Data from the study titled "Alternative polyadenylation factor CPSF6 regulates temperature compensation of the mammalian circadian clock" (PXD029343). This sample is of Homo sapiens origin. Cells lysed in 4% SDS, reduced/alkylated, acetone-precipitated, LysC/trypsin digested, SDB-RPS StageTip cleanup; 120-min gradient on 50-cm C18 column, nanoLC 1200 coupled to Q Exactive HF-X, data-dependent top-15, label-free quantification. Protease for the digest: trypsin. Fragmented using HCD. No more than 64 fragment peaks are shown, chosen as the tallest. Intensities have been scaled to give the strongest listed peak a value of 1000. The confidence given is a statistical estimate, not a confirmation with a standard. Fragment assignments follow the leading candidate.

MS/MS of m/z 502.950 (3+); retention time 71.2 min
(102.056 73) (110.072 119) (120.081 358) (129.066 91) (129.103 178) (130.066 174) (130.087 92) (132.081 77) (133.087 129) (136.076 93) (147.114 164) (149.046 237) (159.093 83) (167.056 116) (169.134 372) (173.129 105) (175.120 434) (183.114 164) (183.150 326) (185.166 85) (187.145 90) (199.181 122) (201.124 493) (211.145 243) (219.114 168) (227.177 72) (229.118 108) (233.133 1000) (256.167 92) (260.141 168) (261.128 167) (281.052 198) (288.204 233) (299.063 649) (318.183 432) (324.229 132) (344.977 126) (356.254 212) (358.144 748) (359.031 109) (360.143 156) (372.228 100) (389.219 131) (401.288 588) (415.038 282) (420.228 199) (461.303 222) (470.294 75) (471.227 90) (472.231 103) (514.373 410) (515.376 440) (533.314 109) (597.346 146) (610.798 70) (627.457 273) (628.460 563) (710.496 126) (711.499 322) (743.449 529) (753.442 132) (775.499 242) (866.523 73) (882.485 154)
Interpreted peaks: 102.056 immonium E, 110.072 immonium H, 175.120 y1, 183.150 a2, 211.145 b2, 288.204 y2, 597.346 y5, 753.442 y7, 882.485 y8
Matches: {"PIVDSIEGVTHALR": "75%"}
Observed mass: 1505.828 Da